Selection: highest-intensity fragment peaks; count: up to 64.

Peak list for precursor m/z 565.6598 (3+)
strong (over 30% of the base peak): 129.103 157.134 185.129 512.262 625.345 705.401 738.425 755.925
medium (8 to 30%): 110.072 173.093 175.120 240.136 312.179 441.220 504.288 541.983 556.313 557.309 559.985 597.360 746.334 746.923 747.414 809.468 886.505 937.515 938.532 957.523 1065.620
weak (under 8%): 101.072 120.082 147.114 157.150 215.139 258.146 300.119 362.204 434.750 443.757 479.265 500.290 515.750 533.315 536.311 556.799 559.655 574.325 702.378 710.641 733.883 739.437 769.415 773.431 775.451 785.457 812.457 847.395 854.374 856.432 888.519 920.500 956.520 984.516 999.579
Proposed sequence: ALTSEKKQALIAEHR (very high)
Mods: none | Elemental formula: C73H127N23O23 | Monoisotopic mass: 1693.9475 Da | Share of listed intensity explained: 71% | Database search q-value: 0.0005 | Order not fixed by the main ion series: S4-E5
Peak annotations: Imm-Q = 101.072, Imm-H = 110.072, a(2) = 157.134, y(1) = 175.120, b(2) = 185.129, int(LT) = 215.139, int(EK-H2O) = 240.136, int(EK) = 258.146, y(2) = 312.179, b(8)-H2O²⁺ = 434.750, y(3) = 441.220, b(8)²⁺ = 443.757, b(9)²⁺ = 479.265, y(13)³⁺ = 504.288, y(4) = 512.262, y(9)²⁺ = 533.315, y(14)³⁺ = 541.983, p-H2O³⁺ = 559.655, p-NH3³⁺ = 559.985, y(10)²⁺ = 597.360, y(5) = 625.345, y(12)²⁺ = 705.401, y(6) = 738.425, y(13)-H2O²⁺ = 746.923, y(13)-NH3²⁺ = 747.414, y(13)²⁺ = 755.925, y(7) = 809.468, y(14)²⁺ = 812.457, b(8) = 886.505, y(8)-NH3 = 920.500, y(8) = 937.515, b(9) = 957.523, y(9) = 1065.620

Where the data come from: Sample origin: Desulfofundulus sp. TPOSR. The sample: strain: TPOSR (DSM 110707); genome: GCF_011393055.1; material: cells; treatment: methanol (20 mM) as electron donor; time: mid-exponential phase. Enzyme used for proteolysis: trypsin. Instrument and fragmentation method: Orbitrap Exploris 480, HCD.